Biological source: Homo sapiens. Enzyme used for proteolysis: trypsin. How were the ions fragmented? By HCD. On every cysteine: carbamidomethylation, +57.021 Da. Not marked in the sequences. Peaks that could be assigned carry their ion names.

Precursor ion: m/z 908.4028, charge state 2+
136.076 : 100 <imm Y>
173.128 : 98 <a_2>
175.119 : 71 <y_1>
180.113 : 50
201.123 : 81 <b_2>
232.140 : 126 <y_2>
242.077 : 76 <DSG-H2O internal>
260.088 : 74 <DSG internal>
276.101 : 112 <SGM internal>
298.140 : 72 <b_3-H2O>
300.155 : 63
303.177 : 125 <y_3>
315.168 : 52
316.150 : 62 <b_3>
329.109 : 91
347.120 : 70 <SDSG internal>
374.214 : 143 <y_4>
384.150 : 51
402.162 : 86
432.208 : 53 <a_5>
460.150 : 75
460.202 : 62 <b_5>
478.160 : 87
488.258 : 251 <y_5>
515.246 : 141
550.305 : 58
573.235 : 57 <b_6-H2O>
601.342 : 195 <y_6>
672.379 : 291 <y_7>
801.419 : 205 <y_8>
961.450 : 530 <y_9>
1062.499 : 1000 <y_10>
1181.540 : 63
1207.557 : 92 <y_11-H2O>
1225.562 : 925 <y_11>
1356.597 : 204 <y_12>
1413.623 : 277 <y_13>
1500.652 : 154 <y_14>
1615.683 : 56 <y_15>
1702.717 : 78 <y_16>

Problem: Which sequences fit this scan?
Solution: LSDSGMYTCEALNAAGR
Confidence: confident

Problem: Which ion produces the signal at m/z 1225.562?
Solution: The ion observed at m/z 1225.562 is y_11. It represents the last 11 residues (YTCEALNAAGR), charge 1+.

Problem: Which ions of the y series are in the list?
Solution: y1, y2, y3, y4, y5, y6, y7, y8, y9, y10, y11, y12, y13, y14, y15 and y16.

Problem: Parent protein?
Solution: Hemicentin-2 (HMCN2, Q8NDA2), residues 3009 to 3025.

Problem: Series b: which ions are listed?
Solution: b2, b3 and b5.